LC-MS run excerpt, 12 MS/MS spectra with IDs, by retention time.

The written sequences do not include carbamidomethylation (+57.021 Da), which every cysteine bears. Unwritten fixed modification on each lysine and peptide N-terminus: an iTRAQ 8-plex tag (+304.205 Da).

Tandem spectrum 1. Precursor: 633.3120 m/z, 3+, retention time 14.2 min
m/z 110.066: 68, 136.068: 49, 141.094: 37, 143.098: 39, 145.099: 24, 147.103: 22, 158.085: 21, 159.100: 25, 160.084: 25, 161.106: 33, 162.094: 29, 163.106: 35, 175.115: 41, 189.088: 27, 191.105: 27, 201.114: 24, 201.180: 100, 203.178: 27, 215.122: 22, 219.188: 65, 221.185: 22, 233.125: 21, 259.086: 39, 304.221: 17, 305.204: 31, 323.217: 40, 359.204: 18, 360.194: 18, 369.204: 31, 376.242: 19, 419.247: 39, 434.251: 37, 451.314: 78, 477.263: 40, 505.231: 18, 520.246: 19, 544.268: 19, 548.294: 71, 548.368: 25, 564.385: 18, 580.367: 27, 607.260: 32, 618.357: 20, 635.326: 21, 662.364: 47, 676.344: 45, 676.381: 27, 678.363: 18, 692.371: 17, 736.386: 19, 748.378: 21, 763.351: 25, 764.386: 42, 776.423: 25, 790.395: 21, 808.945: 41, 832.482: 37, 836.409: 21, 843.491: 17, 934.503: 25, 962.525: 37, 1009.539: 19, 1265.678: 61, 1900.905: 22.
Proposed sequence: EIDGLESSGVSCQGR (strong)
Peak identities:
* 360.19 = y3
* 607.26 = y5
* 763.35 = y7
* 434.25 = b1
* 662.36 = b3
* 832.48 = b5

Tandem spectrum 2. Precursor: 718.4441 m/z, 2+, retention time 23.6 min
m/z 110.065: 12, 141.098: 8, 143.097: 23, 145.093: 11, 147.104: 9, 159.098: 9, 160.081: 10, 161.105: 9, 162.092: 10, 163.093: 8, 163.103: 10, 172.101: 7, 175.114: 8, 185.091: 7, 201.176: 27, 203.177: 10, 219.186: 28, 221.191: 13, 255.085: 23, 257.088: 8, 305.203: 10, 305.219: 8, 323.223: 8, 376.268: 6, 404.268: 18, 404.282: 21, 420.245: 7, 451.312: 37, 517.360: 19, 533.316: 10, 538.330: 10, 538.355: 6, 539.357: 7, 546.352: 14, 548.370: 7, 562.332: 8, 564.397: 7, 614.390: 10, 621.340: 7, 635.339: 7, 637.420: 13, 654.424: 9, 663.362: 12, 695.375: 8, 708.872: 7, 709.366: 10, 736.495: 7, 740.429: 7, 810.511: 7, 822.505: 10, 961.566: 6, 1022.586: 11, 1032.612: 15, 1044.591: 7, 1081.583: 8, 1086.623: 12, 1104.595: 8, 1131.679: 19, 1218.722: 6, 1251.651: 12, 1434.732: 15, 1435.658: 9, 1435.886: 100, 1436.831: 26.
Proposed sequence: VAAYIYK (strong)
Peak identities:
* 451.31 = y1
* 614.39 = y2
* 961.57 = y5
* 1032.61 = y6
* 404.28 = b1
* 546.35 = b3
* 822.51 = b5
* 1435.89 = precursor

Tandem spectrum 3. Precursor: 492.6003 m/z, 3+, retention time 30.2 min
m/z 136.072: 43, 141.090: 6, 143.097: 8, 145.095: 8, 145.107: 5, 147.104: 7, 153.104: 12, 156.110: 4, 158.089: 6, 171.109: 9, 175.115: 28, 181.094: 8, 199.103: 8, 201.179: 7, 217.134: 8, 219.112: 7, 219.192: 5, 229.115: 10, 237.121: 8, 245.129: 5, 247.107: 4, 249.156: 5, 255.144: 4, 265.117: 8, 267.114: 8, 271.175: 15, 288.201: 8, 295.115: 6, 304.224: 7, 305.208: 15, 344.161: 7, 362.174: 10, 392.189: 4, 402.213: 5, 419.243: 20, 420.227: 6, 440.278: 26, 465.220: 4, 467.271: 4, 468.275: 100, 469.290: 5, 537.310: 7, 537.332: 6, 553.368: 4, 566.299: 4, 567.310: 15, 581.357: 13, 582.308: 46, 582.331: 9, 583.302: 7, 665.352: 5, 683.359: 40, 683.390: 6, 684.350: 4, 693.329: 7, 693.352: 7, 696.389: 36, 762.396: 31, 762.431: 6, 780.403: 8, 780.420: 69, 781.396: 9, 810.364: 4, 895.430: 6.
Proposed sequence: YIDPTYMIR (very strong)
Peak identities:
* 288.20 = y2
* 419.24 = y3
* 582.31 = y4
* 683.36 = y5
* 780.40 = y6
* 895.43 = y7
* 468.28 = b1
* 581.36 = b2
* 696.39 = b3
* 271.18 = y2-NH3
* 402.21 = y3-NH3
* 665.35 = y5-H2O
* 762.40 = y6-H2O
* 440.28 = a1
* 553.37 = a2
* 237.12 = internal TY-CO
* 247.11 = internal TY-H2O
* 265.12 = internal TY

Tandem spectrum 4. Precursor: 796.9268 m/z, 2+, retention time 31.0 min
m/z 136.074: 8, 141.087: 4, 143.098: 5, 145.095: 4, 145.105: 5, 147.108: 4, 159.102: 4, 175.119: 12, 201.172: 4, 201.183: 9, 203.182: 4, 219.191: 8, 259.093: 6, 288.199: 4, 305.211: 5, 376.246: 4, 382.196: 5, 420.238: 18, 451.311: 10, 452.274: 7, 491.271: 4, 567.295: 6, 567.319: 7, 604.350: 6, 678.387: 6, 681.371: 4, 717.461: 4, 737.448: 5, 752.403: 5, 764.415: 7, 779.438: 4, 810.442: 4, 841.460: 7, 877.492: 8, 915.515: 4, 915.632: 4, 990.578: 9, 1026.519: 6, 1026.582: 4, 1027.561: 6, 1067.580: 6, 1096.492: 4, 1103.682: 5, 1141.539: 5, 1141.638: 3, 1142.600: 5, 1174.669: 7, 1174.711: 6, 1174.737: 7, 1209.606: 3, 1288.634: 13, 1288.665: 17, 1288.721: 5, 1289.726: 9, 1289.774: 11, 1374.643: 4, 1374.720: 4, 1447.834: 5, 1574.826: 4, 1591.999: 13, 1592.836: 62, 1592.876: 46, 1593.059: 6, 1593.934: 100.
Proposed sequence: FDNAYYINLR (strong)
Peak identities:
* 175.12 = y1
* 288.20 = y2
* 678.39 = y5
* 841.46 = y6
* 1026.52 = y8
* 452.27 = b1
* 567.32 = b2
* 752.40 = b4
* 1288.63 = b8-NH3
* 1592.84 = precursor
* 136.07 = imm(Y)
* 305.21 = tag ion

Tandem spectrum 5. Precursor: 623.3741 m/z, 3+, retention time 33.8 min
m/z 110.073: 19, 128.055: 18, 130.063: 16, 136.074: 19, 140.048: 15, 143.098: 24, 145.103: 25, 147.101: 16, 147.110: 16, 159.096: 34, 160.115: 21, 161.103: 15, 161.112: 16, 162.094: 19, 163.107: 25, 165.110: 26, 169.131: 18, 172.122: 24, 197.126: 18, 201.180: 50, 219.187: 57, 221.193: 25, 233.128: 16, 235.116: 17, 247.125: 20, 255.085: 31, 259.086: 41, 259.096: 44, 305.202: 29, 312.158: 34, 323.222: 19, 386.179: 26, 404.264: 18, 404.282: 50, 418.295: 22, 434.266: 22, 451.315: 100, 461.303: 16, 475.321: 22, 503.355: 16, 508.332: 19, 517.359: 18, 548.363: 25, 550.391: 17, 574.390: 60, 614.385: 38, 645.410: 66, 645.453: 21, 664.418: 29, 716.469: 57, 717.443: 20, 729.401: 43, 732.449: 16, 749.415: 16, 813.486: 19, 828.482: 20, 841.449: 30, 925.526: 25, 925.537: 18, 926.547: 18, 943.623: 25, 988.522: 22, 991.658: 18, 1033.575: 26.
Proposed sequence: VVAAALNPVDYK (very strong)
Peak identities:
* 451.32 = y1
* 614.39 = y2
* 729.40 = y3
* 828.48 = y4
* 925.53 = y5
* 404.28 = b1
* 503.36 = b2
* 574.39 = b3
* 716.47 = b5
* 926.55 = b7-NH3
* 312.16 = internal PVD
* 136.07 = imm(Y)

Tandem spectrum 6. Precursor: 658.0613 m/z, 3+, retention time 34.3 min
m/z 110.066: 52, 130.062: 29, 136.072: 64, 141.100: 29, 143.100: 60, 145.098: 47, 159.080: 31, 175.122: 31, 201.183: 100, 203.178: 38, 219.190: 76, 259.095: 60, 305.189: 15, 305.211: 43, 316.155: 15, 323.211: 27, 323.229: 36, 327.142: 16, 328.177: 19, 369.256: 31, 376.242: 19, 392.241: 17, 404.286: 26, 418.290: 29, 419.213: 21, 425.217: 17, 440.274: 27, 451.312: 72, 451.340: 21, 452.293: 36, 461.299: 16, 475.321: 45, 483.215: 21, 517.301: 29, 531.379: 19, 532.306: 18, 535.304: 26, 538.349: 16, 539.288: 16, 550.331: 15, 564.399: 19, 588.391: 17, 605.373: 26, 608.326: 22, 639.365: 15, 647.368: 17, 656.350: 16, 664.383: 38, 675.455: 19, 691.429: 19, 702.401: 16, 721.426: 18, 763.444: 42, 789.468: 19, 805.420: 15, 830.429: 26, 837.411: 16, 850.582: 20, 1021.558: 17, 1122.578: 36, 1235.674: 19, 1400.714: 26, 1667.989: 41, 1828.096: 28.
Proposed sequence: KLTEEVFAITGR (strong)
Peak identities:
* 175.12 = y1
* 517.30 = y5
* 664.38 = y6
* 763.44 = y7
* 1122.58 = y10
* 1235.67 = y11
* 369.26 = b1²⁺
* 850.58 = b2
* 605.37 = b5²⁺
* 305.21 = tag ion

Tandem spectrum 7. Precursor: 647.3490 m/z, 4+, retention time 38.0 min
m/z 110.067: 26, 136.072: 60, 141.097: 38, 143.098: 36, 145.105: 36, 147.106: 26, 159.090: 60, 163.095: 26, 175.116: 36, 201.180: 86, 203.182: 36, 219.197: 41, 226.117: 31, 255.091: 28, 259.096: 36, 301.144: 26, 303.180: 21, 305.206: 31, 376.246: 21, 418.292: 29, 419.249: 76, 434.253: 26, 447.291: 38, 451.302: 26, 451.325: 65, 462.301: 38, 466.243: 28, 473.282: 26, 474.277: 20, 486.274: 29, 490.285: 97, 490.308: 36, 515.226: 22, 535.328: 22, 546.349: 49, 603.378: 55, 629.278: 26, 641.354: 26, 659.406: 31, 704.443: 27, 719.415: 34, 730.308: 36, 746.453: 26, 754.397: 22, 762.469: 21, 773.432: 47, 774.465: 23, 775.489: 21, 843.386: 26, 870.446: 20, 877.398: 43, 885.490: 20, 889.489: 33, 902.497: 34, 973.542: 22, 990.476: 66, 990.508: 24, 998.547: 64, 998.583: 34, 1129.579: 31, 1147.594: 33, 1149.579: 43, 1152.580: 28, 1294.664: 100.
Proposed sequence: NAITANWDDIGIPQNSVVQAR (strong)
Peak identities:
* 175.12 = y1
* 473.28 = y4
* 773.43 = y7
* 998.55 = y9
* 641.35 = y12²⁺
* 419.25 = b1
* 490.29 = b2
* 603.38 = b3
* 889.49 = b6
* 462.30 = a2
* 159.09 = imm(W)

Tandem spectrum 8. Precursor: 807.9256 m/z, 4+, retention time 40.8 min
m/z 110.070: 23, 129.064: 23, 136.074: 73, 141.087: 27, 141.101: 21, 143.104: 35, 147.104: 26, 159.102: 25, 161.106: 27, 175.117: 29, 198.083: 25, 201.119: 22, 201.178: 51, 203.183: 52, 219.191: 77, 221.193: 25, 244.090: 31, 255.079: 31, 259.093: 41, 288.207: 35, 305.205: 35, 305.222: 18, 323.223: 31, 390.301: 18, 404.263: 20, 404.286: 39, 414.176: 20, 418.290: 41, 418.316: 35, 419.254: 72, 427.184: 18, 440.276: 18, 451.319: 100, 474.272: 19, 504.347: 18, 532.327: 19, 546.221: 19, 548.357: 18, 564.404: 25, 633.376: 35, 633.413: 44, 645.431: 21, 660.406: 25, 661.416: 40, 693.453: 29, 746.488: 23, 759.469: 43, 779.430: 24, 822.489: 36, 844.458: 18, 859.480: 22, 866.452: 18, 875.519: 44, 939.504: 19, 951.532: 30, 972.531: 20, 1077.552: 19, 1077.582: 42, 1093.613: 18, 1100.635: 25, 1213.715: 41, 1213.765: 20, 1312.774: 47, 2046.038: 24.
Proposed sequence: ISQLESDLNQSSQQSSQLEEELK (strong)
Peak identities:
* 451.32 = y1
* 564.40 = y2
* 693.45 = y3
* 822.49 = y4
* 951.53 = y5
* 418.29 = b1
* 633.38 = b3
* 875.52 = b5
* 1077.58 = b7
* 390.30 = a1

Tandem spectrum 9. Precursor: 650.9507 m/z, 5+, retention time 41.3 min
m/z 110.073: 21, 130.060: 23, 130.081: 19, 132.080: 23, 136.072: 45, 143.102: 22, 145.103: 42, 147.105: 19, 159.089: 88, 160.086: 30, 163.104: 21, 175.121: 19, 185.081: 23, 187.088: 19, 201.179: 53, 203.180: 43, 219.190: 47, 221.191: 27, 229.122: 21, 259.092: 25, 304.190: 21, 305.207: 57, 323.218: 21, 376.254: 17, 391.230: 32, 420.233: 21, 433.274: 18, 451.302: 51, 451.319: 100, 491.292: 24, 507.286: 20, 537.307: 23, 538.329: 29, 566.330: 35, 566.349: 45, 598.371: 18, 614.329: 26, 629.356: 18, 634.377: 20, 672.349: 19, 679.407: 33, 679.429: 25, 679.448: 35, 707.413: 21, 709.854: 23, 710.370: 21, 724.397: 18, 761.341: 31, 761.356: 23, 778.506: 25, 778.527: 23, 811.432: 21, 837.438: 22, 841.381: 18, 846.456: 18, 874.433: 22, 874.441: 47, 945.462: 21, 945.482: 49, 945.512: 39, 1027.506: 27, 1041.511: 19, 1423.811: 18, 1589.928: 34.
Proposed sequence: GHDM(+15.99)LAPFTAGWQTTDVNPLVIDK (strong)
Peak identities:
* 451.32 = y1
* 566.35 = y2
* 679.43 = y3
* 778.51 = y4
* 945.51 = y14²⁺
* 614.33 = b3
* 761.36 = b4
* 874.44 = b5
* 945.48 = b6
* 709.85 = b11²⁺
* 672.35 = b10-H2O²⁺
* 110.07 = imm(H)
* 159.09 = imm(W)

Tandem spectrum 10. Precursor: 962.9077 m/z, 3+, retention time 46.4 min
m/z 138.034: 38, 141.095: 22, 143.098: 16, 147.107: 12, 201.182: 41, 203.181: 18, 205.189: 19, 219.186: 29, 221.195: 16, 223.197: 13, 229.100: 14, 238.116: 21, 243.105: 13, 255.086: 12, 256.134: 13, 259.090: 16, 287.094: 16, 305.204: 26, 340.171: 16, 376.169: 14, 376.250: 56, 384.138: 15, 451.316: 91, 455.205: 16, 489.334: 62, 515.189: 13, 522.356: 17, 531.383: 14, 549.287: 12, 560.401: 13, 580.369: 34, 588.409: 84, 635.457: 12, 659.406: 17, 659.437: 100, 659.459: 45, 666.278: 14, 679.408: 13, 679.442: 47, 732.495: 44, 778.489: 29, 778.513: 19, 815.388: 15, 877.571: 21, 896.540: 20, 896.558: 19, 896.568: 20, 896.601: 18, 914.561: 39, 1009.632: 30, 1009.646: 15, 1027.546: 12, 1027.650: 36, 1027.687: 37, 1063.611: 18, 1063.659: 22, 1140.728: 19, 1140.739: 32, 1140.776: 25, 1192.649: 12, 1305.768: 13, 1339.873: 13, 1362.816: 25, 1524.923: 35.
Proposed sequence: ALVAPASLIAQNAGIEGEVVVEK (very strong)
Peak identities:
* 451.32 = y1
* 580.37 = y2
* 679.44 = y3
* 778.49 = y4
* 877.57 = y5
* 1063.61 = y7
* 1192.65 = y8
* 1305.77 = y9
* 376.25 = b1
* 489.33 = b2
* 588.41 = b3
* 659.44 = b4
* 914.56 = b7
* 1027.65 = b8
* 1140.73 = b9
* 1524.92 = b13
* 896.56 = b7-H2O
* 1009.63 = b8-H2O
* 560.40 = a3

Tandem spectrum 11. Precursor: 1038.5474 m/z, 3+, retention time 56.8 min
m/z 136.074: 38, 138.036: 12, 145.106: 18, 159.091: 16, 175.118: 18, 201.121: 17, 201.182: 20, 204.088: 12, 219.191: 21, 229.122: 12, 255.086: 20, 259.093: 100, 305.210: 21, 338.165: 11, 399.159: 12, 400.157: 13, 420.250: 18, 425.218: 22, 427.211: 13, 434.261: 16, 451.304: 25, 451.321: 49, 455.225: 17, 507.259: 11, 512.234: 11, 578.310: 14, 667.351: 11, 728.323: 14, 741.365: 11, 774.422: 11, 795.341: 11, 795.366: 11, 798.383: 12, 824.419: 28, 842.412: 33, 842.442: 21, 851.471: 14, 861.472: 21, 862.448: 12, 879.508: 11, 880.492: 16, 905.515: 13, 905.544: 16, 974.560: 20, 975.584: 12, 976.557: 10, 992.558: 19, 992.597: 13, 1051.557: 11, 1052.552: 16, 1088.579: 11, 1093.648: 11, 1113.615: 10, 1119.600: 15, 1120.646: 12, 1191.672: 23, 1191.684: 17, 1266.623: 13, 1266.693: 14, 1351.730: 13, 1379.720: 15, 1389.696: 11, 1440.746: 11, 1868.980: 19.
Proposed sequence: DSSFTPLMTLYLTDMTSPDEIK (strong)
Peak identities:
* 451.32 = y1
* 905.52 = y5
* 992.56 = y6
* 1440.75 = y10
* 741.37 = b4
* 842.41 = b5
* 1052.55 = b7
* 974.56 = y6-H2O
* 824.42 = b5-H2O
* 1266.62 = b9-H2O
* 1379.72 = b10-H2O
* 136.07 = imm(Y)
* 305.21 = tag ion

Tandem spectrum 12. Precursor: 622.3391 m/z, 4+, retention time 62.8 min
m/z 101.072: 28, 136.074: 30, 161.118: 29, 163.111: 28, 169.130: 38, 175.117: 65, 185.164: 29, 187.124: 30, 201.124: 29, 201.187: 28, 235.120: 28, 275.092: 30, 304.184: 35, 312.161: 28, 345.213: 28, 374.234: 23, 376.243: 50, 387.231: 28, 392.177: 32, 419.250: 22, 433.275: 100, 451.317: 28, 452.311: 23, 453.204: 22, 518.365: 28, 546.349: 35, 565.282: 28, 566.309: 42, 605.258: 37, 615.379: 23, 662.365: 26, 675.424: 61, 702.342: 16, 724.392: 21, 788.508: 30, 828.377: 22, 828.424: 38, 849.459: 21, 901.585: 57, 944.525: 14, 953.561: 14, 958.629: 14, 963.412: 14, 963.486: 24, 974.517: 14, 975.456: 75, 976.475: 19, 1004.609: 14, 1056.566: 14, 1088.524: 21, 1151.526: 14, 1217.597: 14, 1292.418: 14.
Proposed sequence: AGIELLGPVDEIFFDIYDR (very strong)
Peak identities:
* 175.12 = y1
* 453.20 = y3
* 828.38 = y6
* 975.46 = y7
* 1088.52 = y8
* 376.24 = b1
* 433.28 = b2
* 546.35 = b3
* 518.37 = a3
* 392.18 = internal DIY
* 136.07 = imm(Y)

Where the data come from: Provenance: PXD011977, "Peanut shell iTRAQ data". The sample derives from Arachis hypogaea. Sample conditions: run type: fraction series; material: shell; extract: high-pH reversed-phase peptide fraction; itraq channels: mixed treatment conditions. Proteins were digested with trypsin. The mass spectrometer used for acquisition was TripleTOF 5600.